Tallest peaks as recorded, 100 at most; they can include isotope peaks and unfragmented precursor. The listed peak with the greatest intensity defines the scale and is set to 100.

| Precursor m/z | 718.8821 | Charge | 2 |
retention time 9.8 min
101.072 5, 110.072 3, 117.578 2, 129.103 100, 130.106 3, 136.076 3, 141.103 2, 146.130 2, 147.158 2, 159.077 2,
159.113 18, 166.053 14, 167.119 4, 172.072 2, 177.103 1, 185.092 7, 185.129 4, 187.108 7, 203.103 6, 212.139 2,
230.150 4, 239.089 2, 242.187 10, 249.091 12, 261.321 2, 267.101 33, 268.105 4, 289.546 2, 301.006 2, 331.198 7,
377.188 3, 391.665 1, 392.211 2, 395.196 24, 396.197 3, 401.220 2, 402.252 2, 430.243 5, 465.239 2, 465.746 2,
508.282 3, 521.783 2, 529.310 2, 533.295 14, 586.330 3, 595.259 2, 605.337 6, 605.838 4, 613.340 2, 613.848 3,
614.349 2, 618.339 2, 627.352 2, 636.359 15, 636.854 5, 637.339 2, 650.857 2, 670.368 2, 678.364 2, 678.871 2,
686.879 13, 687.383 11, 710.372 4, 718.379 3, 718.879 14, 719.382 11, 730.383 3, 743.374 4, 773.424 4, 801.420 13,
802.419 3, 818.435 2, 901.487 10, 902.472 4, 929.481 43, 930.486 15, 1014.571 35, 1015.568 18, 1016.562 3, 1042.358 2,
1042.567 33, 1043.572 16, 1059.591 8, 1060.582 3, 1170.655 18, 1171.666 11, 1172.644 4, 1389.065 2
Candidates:
#1 SVSRVGGSAQIKTM[Oxidation] [firm]
Modified residues: oxidation on M14
Formula: C58H105N19O21S
Theoretical neutral mass: 1435.7453 Da
Explained intensity: 67%
Backbone bonds with an ion: 10 of 13
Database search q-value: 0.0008
Termini: one end was not made by the enzyme
What each peak is:
166.053: y1
267.101: y2
395.196: y3
508.282: y4
187.108: b2
430.243: b4
529.310: b5
586.330: b6
730.383: b8
801.420: b9
401.220: b9 2+
929.481: b10
465.239: b10 2+
1042.567: b11
521.783: b11 2+
1170.655: b12
636.359: b13 2+
203.103: y2-CH4SO
249.091: y2-H2O
331.198: y3-CH4SO
377.188: y3-H2O
392.211: b9-H2O 2+
627.352: b13-H2O 2+
159.113: a2
773.424: a9
901.487: a10
1014.571: a11
686.879: precursor-CH4SO 2+
710.372: precursor-NH3 2+
718.879: precursor 2+
159.077: int(SA)
212.139: int(KT-H2O)
230.150: int(KT)
242.187: int(IK)
101.072: imm. Q
268.105: y2 13C
396.197: y3 13C
465.746: b10 2+ 13C
687.383: precursor-CH4SO 2+ 13C
719.382: precursor 2+ 13C
802.419: b9 13C
930.486: b10 13C
1015.568: a11 13C
1043.572: b11 13C
1171.666: b12 13C

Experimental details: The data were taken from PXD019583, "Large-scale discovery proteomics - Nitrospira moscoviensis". The material is from Nitrospira moscoviensis. Conditions of this sample: strain: M-1; genome: NZ_CP011801.1; material: cells; medium: NOB mineral salts medium with nitrite; setting: membrane bioreactor, steady state; extract: membrane protein fraction (DDM solubilised). The peptides result from digestion with chymotrypsin. Data acquired on Q Exactive.